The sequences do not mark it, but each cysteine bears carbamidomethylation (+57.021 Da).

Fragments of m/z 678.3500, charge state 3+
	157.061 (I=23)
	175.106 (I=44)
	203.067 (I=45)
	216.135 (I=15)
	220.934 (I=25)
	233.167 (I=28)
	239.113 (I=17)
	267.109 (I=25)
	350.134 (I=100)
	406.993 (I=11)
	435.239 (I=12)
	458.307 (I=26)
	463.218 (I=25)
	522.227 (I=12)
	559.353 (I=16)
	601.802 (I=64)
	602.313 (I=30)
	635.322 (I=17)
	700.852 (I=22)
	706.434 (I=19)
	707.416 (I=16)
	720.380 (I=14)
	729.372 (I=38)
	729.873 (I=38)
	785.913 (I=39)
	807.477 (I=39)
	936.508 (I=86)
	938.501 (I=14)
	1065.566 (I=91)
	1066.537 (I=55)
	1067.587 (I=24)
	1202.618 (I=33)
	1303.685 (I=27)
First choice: SDFILGPTHEETFTAIVR - high
Mods: none
Formula: C92H141N23O29
Calculated mass: 2032.0266 Da
Error: +0.8 ppm
Matched intensity: 70%
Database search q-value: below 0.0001
Taxon: Streptococcus pneumoniae
Precursor neutral mass: 2032.028 Da
Interpreted peaks:
ion	m/z
b2	203.067
TH internal	239.113
HE internal	267.109
b3	350.134
y4	458.307
b4	463.218
y5	559.353
y10 2+	601.802
y12 2+	700.852
y6	706.434
y13-H2O 2+	720.380
y13 2+	729.372
y13 2+ iso1	729.873
y14 2+	785.913
y7	807.477
y8	936.508
y9	1065.566
y10	1202.618
y11	1303.685

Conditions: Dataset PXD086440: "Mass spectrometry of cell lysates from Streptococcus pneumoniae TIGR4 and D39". Species listed for the study: Streptococcus pneumoniae TIGR4 and Streptococcus pneumoniae D39. Sample conditions: strain: TIGR4; genotype: wild type; material: cell lysate; extract: size-exclusion fractions 4-5, >10 kDa, SDS-PAGE band. Digest: trypsin. Data acquired on Q Exactive HF.